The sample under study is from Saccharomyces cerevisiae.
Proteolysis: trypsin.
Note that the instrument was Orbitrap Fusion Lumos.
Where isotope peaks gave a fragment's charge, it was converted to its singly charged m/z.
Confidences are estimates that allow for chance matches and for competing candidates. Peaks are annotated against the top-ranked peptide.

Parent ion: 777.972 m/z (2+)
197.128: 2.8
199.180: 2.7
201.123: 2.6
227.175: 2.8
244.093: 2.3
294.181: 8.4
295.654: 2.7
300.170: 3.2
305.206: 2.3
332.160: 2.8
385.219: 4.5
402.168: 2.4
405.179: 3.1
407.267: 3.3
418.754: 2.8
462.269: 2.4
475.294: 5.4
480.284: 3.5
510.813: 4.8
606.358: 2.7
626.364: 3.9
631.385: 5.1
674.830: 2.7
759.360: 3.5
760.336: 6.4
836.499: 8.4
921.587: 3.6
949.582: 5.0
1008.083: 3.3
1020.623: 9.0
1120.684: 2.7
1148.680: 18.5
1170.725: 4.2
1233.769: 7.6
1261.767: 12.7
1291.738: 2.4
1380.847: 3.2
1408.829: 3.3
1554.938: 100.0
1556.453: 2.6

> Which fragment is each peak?
294.181 [y2+], 407.267 [y3+], 606.358 [y5+], 1170.725 [y11+], 385.219 [b3+], 626.364 [b6+], 836.499 [b8+], 418.754 [b8++], 949.582 [b9+], 475.294 [b9++], 1020.623 [b10+], 510.813 [b10++], 1148.680 [b11+], 1261.767 [b12+], 631.385 [b12++], 1408.829 [b13+], 921.587 [a9+], 1120.684 [a11+], 1233.769 [a12+], 1554.938 [precursor+]

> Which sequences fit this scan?
  RLDLAGPLLAQLFK [99%]

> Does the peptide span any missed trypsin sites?
Total missed: 1 (after R1).

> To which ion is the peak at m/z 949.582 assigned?
That's b9+ at m/z 949.582, in other words the first 9 residues (RLDLAGPLL), charge 1+.

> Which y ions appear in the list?
y2, y3, y5 and y11.

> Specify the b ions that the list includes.
b3, b6, b8, b9, b10, b11, b12 and b13.